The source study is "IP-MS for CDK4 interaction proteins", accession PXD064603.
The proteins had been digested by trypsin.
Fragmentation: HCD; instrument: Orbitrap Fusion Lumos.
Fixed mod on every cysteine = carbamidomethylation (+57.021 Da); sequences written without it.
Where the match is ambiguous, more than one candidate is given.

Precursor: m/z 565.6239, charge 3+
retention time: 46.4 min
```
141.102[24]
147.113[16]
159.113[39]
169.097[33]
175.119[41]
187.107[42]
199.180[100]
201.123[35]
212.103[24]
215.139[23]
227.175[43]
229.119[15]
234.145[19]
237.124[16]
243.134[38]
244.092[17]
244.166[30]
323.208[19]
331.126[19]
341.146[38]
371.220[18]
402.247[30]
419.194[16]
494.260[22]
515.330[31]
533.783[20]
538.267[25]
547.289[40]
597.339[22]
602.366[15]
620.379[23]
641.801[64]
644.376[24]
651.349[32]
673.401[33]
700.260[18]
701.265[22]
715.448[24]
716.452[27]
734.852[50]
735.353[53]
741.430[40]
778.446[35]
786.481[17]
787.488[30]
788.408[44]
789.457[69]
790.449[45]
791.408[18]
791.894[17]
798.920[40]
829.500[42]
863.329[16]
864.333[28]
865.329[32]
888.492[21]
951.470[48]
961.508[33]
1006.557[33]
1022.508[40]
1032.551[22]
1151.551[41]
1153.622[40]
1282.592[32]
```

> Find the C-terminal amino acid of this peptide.
R = arginine.

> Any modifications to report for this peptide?
None.

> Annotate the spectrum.
175.119 (y(1)) | 538.267 (y(4)) | 651.349 (y(5)) | 788.408 (y(6)) | 951.470 (y(7)) | 1022.508 (y(8)) | 1151.551 (y(9)) | 1282.592 (y(10)) | 641.801 (y(10)(2+)) | 734.852 (y(12)(2+)) | 227.175 (b(2)) | 199.180 (a(2)) | 735.353 (y(12)(2+)+i)

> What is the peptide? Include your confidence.
ILSVMEAYHLSFER
Estimated probability: 99%

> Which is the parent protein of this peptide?
Ankyrin repeat domain-containing protein 27 (ANKRD27, Q96NW4), residues 610 to 623.

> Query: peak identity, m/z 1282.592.
m/z 1282.592 is labelled y(10), which refers to the last 10 residues (MEAYHLSFER), charge 1+.

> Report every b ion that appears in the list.
b2.